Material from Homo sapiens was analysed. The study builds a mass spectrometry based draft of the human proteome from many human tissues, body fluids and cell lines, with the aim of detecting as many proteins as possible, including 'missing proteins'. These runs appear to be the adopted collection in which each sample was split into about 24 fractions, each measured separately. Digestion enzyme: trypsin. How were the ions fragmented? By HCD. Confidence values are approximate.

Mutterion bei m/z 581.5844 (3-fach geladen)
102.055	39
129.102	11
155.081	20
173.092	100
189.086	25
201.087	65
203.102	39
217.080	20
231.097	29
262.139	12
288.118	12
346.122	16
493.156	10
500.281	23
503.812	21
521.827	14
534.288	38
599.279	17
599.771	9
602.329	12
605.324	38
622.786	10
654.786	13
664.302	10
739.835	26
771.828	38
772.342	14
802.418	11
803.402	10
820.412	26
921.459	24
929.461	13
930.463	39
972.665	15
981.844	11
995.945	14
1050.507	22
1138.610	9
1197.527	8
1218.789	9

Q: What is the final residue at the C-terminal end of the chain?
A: Lysine (K).

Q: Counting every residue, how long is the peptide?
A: Its length is 16 residues.

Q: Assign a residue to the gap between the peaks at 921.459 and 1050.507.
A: Here the gap is 129.048, a match for glutamate (E) with its residue mass of 129.043.

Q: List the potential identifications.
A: AESEEM(+15.99)ETSQAGSKDK, high, 99%

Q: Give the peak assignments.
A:
102.055 Imm-E
129.102 y1-H2O
173.092 a2
189.086 int. TS
201.087 b2
203.102 int. ET-CO
217.080 int. ES
231.097 int. ET
262.139 y2
288.118 b3
346.122 int. ESE
493.156 int. SEEM(+15.99)
534.288 y5
599.279 y11^2
605.324 y6
654.786 y12-H2O^2
739.835 y14-CH4SO^2
771.828 y14^2
820.412 y8
921.459 y9
1050.507 y10
1197.527 y11

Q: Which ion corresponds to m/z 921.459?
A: The signal at m/z 921.459 is annotated y9: the last 9 residues (TSQAGSKDK), charge 1+.